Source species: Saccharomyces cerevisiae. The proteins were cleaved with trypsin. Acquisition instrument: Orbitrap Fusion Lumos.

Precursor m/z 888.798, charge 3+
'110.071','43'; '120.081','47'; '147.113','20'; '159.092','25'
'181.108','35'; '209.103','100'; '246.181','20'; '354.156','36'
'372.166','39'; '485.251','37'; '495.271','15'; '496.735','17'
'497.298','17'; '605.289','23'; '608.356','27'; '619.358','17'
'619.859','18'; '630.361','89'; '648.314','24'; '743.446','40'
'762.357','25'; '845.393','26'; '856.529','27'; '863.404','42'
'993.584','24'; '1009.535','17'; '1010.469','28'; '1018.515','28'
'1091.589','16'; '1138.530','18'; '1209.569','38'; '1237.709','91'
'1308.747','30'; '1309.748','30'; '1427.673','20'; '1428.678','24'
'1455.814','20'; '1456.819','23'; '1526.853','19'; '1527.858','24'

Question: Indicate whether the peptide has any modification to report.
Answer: Negative.

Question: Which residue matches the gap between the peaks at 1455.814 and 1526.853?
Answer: For a gap of 71.039, the match is alanine (A), with residue mass 71.037.

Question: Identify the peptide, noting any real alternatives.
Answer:
  HAYIYNTFQAFAPFHLLPTWVK, probability 99%

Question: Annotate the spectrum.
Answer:
immonium H: 110.07
immonium F: 120.08
y1: 147.11
immonium W: 159.09
a2: 181.11
b2: 209.10
y2: 246.18
b3-H2O: 354.16
b3: 372.17
b4: 485.25
PFHL internal: 495.27
b8-H2O^2: 496.74
y8^2: 497.30
b10^2: 605.29
PFHLL internal: 608.36
y10^2: 619.36
y10^2 iso1: 619.86
y5: 630.36
b5: 648.31
y6: 743.45
b6: 762.36
b7-H2O: 845.39
y7: 856.53
b7: 863.40
y8: 993.58
b8: 1010.47
b9: 1138.53
b10: 1209.57
y10: 1237.71
y11: 1308.75
y11 iso1: 1309.75
b12: 1427.67
b12 iso1: 1428.68
y12: 1455.81
y12 iso1: 1456.82
y13: 1526.85
y13 iso1: 1527.86